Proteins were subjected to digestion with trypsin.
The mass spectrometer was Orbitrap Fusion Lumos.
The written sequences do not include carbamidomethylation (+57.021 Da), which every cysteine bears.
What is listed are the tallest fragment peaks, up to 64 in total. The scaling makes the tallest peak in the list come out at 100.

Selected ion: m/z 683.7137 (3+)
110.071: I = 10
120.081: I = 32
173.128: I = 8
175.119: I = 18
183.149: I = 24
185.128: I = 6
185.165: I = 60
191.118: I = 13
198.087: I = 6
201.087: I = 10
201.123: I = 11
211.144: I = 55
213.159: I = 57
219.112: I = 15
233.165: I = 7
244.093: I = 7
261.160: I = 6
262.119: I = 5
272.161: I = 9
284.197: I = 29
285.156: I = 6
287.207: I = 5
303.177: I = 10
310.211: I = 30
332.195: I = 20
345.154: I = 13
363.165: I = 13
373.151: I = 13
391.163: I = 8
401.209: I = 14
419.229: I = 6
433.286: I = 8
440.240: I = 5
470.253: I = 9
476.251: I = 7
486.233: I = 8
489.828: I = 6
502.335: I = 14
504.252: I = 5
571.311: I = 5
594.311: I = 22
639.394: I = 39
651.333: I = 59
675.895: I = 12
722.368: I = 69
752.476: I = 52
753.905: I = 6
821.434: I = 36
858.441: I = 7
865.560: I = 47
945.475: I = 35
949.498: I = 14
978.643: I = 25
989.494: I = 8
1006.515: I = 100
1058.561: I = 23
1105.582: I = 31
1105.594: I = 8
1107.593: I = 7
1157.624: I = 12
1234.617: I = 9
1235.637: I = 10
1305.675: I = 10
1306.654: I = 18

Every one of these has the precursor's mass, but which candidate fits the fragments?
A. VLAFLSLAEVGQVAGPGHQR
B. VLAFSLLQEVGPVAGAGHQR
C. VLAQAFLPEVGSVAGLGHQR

A, that is, VLAFLSLAEVGQVAGPGHQR.

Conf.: firm, 99%
Peak assignments:
imm(H) 110.071
imm(F) 120.081
int LS-28 173.128
y1 175.119
int LA 185.128
a2 185.165
int AF-28 191.118
int AE 201.087
int LS 201.123
b2 213.159
int AF 219.112
int FL-28 233.165
int FL 261.160
int SLA 272.161
b3 284.197
int VGQ 285.156
y2 303.177
int LAF 332.195
int AFLS 419.229
y3 440.240
y5 594.311
y6 651.333
y7 722.368
y8 821.434
y9 949.498
y10-17 989.494
y10 1006.515
y11 1105.582
y12 1234.617
y13 1305.675